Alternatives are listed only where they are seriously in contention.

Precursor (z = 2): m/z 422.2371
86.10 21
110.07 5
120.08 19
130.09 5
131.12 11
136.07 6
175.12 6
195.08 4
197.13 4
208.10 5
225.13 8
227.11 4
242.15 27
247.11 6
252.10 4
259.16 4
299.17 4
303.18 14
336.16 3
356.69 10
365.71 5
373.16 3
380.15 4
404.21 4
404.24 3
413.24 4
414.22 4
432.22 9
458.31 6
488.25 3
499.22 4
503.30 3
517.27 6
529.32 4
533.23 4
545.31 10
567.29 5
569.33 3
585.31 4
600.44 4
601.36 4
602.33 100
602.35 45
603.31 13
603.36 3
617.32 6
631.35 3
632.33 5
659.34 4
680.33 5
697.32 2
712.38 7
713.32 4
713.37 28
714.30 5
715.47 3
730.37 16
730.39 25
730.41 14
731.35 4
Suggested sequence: IQGLEQR
Reliability: 0.99
Mods: none; Error: -1.6 ppm; Explained intensity: 49%; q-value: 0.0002; Neutral mass: 842.460 Da; Residues whose order the peaks leave open: none
Fragment assignments: imm L/I 86.10 | y1 175.12 | b2-NH3 225.13 | b2 242.15 | b3 299.17 | y2 303.18 | y6-H2O²⁺ 356.69 | precursor-H2O²⁺ 413.24 | y3 432.22 | y4 545.31 | y5 602.33 | y6-H2O 712.38 | y6-NH3 713.37 | y6 730.39

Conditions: The sample material stems from Homo sapiens. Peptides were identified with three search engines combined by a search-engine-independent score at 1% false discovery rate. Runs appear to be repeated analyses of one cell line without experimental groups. Fibroblast protein digest analysed without prefractionation on a 2 m monolithic silica C18 capillary column, TripleTOF 5600; searched with ProteinPilot, X!Tandem and Comet against UniProt/Swiss-Prot human, 1% FDR by target-decoy. Recorded for this sample: strain: TIG-120; material: dermal fibroblast cells. Protein cleavage by trypsin. Mass spectrometer: TripleTOF 5600.